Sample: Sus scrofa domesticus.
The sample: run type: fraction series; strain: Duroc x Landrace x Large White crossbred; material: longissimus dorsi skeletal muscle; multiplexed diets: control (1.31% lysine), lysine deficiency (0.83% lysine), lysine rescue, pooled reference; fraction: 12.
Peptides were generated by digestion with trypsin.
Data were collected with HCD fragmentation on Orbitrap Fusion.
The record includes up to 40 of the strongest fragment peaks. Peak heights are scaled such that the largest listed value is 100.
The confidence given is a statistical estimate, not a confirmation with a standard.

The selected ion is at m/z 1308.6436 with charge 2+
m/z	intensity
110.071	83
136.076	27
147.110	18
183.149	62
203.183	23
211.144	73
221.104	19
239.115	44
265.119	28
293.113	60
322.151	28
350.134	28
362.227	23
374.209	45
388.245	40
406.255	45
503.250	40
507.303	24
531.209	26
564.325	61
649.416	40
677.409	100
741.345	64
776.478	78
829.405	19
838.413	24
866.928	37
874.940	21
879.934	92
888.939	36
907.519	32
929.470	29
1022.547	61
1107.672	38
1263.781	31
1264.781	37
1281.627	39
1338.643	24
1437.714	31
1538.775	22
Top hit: (+304.21)-TTGIVMDSGDGVTHTVPIYEGY
Chance of being right: 99%
Runners-up: none
Mods: an iTRAQ 8-plex tag on the N-terminus
Formula: C108[13C]7H178N27[15N]O39S
Calculated mass: 2615.2732 Da
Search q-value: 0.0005
Observed mass: 2615.273 Da
Specificity: one end was not made by the enzyme
Order taken from the database: S8-D10, P17-I18, Y19-Y22
Fragment annotation: 110.071 Imm-H, 136.076 Imm-Y, 183.149 int(PI-CO), 211.144 int(PI), 265.119 int(YE-CO), 293.113 int(YE), 350.134 y3-H2O, 374.209 int(PIY), 406.255 b1, 503.250 int(PIYE), 507.303 b2, 531.209 y4, 564.325 b3, 649.416 a4, 677.409 b4, 741.345 y6, 776.478 b5, 829.405 b14-H2O^2, 838.413 b14^2, 879.934 b15-H2O^2, 888.939 b15^2, 907.519 b6, 929.470 b16-H2O^2, 1022.547 b7, 1281.627 b10, 1338.643 b11, 1437.714 b12, 1538.775 b13